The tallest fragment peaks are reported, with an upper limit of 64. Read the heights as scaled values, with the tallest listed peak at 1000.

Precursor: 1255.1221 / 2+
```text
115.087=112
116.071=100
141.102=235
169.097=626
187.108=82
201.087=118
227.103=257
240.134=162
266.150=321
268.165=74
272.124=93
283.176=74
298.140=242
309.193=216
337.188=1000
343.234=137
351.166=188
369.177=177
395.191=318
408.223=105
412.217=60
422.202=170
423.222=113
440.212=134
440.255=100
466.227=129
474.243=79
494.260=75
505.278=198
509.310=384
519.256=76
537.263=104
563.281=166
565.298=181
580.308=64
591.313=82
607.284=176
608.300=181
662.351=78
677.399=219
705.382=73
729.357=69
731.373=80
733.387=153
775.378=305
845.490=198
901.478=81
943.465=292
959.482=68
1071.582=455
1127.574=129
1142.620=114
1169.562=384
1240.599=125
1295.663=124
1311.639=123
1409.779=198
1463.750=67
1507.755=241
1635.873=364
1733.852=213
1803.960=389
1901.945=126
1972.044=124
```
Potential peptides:
- EAAPAPAPAPEPVAAPEPAPAPS(+79.97)PVK (firm, 99%)
Modifications: phosphorylation on S23
Elemental formula: C111H174N27O37P
Theoretical neutral mass: 2508.2302 Da
Mass error: -0.2 ppm
Bond coverage: 15 of 25
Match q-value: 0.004
Ion assignments: internal AP-CO 141.102, internal AP 169.097, b2 201.087, internal PE 227.103, internal AAP 240.134, internal PAP 266.150, internal PVA 268.165, b3 272.124, internal APE 298.140, internal APAP 337.188, y3 343.234, b4-H2O 351.166, b4 369.177, internal PAPE 395.191, a5 412.217, b5-H2O 422.202, internal PEPV 423.222, b5 440.212, internal PEPVA 494.260, internal PAPAPA 505.278, y5-H3PO4 509.310, b6-H2O 519.256, b6 537.263, internal PAPAPE 563.281, internal PEPVAA 565.298, a7 580.308, internal PAPEPV 591.313, y5 607.284, b7 608.300, y7-H3PO4 677.399, y7 775.378, y9-H3PO4 845.490, y9 943.465, y11-H3PO4 1071.582, y12-H3PO4 1142.620, y11 1169.562, y12 1240.599, y13 1311.639, y15-H3PO4 1409.779, y15 1507.755, y17-H3PO4 1635.873, y17 1733.852, y19-H3PO4 1803.960, y19 1901.945, y21-H3PO4 1972.044

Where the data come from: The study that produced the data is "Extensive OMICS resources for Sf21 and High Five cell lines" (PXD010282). The study's record names Spodoptera frugiperda and Trichoplusia ni. Conditions of this sample: strain: Sf21; material: cells; extract: tryptic peptides, high pH reversed-phase prefractionated; method: MaxQuant Andromeda peak list, HCD FTMS. Enzyme: trypsin. Fragment peaks have been charge-reduced to 1+ wherever their charge could be determined.